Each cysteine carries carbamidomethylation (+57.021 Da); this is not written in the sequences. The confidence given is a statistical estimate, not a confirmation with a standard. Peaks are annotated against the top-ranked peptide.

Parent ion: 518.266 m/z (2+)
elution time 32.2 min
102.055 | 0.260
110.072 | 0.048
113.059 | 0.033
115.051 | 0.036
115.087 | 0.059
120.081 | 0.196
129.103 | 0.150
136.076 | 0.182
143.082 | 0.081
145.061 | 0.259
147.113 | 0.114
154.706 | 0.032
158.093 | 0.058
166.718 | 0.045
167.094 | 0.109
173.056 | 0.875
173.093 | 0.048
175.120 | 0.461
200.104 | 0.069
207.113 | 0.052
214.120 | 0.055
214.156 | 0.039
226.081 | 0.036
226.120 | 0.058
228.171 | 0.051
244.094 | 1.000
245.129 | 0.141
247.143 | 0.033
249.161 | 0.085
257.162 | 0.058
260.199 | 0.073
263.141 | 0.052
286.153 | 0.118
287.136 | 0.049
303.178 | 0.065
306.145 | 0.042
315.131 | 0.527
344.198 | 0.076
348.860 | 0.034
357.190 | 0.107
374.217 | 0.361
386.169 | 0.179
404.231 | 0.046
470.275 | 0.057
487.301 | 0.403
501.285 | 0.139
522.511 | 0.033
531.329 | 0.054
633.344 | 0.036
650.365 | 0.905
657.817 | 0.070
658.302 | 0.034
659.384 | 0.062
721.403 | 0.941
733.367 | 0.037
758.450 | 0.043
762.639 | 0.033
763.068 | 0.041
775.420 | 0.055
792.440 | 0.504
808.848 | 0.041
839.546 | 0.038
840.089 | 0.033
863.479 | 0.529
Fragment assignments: [(175.120, "y1 +R"), (303.178, "y2 +Q"), (374.217, "y3 +A"), (487.301, "y4 +I"), (650.365, "y5 +Y"), (721.403, "y6 +A"), (792.440, "y7 +A"), (863.479, "y8 +A"), (173.056, "b1 +(carb)-E"), (244.094, "b2 +A"), (315.131, "b3 +A"), (386.169, "b4 +A"), (158.093, "y1-NH3"), (286.153, "y2-NH3"), (357.190, "y3-NH3"), (470.275, "y4-NH3"), (633.344, "y5-NH3"), (775.420, "y7-NH3"), (226.081, "b2-H2O"), (145.061, "a1"), (287.136, "a3"), (115.087, "internal-AA-CO"), (143.082, "internal-AA"), (200.104, "internal-AQ"), (214.120, "internal-AAA"), (306.145, "internal-AAY"), (102.055, "immonium E"), (136.076, "immonium Y")]
First choice: (carb)-EAAAYIAQR (very strong)
Mods: carbamylation on the N-terminus
Monoisotopic mass: 1034.5145 Da
Share of listed intensity explained: 78%
Taxon: Homo sapiens
Neutral mass: 1034.517 Da

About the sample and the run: The sample derives from Homo sapiens. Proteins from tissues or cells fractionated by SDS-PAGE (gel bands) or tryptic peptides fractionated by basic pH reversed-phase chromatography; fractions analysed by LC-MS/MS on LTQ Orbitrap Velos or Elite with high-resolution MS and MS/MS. Experimental condition: clinical group: histologically normal; time: adult; material: heart; extract: basic reversed-phase peptide fractionation; method: basic reversed-phase fractionation, LTQ Orbitrap Velos; fraction: 25. The digest was prepared with trypsin. Fragmentation was done with HCD.